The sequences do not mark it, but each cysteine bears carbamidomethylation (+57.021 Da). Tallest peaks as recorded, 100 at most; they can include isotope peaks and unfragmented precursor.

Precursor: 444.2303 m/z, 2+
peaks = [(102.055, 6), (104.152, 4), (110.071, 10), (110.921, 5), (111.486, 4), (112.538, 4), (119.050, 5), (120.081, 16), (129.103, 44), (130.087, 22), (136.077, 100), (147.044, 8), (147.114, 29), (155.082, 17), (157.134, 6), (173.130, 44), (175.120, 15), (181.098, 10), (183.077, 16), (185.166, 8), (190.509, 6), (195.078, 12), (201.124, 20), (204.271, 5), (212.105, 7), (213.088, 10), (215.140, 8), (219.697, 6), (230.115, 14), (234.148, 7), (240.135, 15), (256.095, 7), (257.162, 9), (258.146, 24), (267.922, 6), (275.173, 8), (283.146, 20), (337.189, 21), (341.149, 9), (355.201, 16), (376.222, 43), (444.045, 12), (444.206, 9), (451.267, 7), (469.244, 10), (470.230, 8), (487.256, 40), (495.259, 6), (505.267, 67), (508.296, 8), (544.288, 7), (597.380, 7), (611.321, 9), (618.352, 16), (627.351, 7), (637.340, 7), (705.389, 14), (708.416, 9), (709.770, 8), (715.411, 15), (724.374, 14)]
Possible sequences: {"[-17.0265]-QASLETQK": 0.99}
Mods: cyclisation to pyroglutamate on the N-terminus; Formula: C37H62N10O15; Calculated mass: 886.4396 Da; Stretches of unproven order: Q1-A2
Annotated peaks:
147.11  y1 +K
275.17  y2 +Q
376.22  y3 +T
505.27  y4 +E
618.35  y5 +L
705.39  y6 +S
183.08  b2 +[-17.0265]-QA
129.10  y1-H2O
130.09  y1-NH3
257.16  y2-H2O
258.15  y2-NH3
487.26  y4-H2O
155.08  a2
102.06  Imm-E

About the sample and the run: The peptides result from digestion with trypsin. Fragmentation: HCD; instrument: Orbitrap Fusion Lumos.